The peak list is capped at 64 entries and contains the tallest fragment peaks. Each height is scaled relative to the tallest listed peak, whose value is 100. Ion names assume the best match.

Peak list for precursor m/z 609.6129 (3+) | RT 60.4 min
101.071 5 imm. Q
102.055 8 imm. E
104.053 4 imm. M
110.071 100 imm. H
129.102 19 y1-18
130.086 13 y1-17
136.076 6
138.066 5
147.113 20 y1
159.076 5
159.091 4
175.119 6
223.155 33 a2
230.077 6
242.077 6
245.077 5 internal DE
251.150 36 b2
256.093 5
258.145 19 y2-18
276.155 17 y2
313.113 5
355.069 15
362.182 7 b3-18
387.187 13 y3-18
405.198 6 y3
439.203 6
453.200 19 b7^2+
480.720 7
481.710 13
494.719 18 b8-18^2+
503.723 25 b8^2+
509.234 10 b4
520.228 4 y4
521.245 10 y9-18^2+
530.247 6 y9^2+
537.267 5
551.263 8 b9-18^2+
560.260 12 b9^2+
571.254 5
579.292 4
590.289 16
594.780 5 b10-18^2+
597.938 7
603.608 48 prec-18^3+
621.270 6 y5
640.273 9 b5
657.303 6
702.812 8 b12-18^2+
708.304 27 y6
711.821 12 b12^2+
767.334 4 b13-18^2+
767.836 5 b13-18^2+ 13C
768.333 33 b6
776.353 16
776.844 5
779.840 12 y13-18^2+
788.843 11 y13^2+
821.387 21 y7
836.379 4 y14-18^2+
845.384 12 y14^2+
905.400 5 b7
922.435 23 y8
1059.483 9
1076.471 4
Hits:
* HLEEMQHTISTDEEK, confident, 99%
Modified residues: none | Elemental formula: C75H119N21O30S | Calculated mass: 1825.8152 Da | Precursor error: +0.9 ppm | Share of listed intensity explained: 80% | Cleavages seen: 13 of 14 | Species: Homo sapiens | Precursor neutral mass: 1825.817 Da | Residues whose order the peaks leave open: none

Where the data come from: In terms of species, the sample is from Homo sapiens. Method used for fragmentation: HCD.